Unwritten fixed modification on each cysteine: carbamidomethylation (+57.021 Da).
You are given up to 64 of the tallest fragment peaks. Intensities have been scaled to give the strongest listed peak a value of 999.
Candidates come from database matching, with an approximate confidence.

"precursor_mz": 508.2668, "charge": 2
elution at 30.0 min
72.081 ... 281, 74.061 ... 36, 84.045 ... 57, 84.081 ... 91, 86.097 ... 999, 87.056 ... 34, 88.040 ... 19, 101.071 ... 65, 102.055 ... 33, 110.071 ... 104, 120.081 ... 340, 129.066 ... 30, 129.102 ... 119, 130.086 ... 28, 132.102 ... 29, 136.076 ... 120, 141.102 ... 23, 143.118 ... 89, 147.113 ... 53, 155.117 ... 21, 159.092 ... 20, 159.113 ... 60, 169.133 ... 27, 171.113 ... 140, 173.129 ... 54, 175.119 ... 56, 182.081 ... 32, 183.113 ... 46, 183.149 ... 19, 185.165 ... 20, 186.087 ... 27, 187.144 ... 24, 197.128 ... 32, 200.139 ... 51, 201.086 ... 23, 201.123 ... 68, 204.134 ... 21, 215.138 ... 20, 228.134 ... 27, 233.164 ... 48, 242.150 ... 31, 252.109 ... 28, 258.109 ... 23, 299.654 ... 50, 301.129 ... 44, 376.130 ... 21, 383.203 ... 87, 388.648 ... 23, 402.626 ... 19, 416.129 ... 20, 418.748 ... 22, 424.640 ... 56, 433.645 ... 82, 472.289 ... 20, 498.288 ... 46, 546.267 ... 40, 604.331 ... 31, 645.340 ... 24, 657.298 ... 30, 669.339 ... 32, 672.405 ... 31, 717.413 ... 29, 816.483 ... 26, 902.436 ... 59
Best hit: IGAEVYHNL
Reliability: 0.90
Other possibilities: n/a
Share of listed intensity explained: 56%
Protein: Alpha-enolase (ENO1, P06733)
Location: 184-192
Taxon: Homo sapiens
Observed mass: 1014.519 Da
Termini: one end was not made by the enzyme
Peaks accounted for: {"86.097": "imm. L/I", "72.081": "imm. V", "171.113": "b2", "136.076": "imm. Y", "110.071": "imm. H", "143.118": "a2", "383.203": "y3", "101.071": "internal GA-CO", "902.436": "y8", "84.045": "imm. E-H2O", "301.129": "internal YH", "546.267": "y4", "87.056": "imm. N", "102.055": "imm. E", "242.150": "b3", "129.066": "internal GA", "132.102": "y1", "252.109": "internal HN", "228.134": "y2-H2O", "645.340": "y5", "201.086": "internal AE", "258.109": "internal GAE"}

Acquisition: The sample was taken from Homo sapiens. Proteins were cut into peptides with trypsin. Note that the data were acquired on Q Exactive with HCD fragmentation.